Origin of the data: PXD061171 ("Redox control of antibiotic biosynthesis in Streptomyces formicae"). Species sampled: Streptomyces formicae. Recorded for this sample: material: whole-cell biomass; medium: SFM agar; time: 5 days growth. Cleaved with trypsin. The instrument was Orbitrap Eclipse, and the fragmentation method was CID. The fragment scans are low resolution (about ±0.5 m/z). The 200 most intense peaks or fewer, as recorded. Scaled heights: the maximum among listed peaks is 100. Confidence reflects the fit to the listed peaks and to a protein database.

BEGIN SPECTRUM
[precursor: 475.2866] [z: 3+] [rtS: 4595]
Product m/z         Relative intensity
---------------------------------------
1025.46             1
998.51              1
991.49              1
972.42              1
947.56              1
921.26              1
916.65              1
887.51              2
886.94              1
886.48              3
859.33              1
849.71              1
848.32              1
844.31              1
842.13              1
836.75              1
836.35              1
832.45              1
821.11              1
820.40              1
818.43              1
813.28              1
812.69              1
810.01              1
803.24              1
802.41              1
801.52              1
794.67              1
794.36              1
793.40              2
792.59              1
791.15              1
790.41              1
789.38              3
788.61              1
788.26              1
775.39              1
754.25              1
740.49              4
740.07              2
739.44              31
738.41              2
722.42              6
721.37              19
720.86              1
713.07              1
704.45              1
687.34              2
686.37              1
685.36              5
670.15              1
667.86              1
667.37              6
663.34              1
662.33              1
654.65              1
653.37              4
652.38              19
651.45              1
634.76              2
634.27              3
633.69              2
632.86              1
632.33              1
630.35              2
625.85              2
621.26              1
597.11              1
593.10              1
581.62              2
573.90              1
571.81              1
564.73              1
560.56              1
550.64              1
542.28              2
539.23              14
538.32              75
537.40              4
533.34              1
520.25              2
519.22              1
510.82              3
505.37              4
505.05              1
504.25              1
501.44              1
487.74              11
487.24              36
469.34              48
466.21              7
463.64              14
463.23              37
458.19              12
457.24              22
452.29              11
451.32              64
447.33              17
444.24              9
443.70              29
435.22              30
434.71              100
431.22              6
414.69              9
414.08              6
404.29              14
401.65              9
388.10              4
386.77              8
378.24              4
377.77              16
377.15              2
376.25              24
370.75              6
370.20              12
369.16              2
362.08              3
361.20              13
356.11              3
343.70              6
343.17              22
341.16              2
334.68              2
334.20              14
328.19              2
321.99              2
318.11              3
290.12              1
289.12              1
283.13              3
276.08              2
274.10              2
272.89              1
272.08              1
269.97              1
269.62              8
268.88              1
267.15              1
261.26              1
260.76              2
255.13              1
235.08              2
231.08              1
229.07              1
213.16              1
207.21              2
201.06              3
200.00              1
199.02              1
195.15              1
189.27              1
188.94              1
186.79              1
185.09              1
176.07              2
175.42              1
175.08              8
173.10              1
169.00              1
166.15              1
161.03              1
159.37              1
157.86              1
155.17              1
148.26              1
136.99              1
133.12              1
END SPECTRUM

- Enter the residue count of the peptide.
  It contains 7 residues.

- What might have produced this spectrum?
  - (+304.21)-VTFSFSK(+304.21): confident

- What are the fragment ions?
  b5-H2O^2 434.71
y2 538.32
y1 451.32
precursor-H2O^3 469.34
b6^2 487.24
b4 739.44
b5^2 443.70
a1 376.25
y3^2 343.17
b3 652.38
b4-H2O 721.37
y4-H2O^2 377.77
b1 404.29
y2+i 539.23
b4-H2O^2 361.20
b4^2 370.20
y1+i 452.29
y4^2 386.77
b4-H2O+i 722.42
y3-H2O 667.37
y3 685.36
b3+i 653.37
b2 505.37
b5 886.48
y6^2 510.82
y3+i 686.37

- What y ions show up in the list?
  y1, y2, y3, y4 and y6.

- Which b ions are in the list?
  b1, b2, b3, b4, b5 and b6.

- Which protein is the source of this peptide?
  Putative lipoprotein (KY5_3735, A0A291QBB2), residues 147 to 153.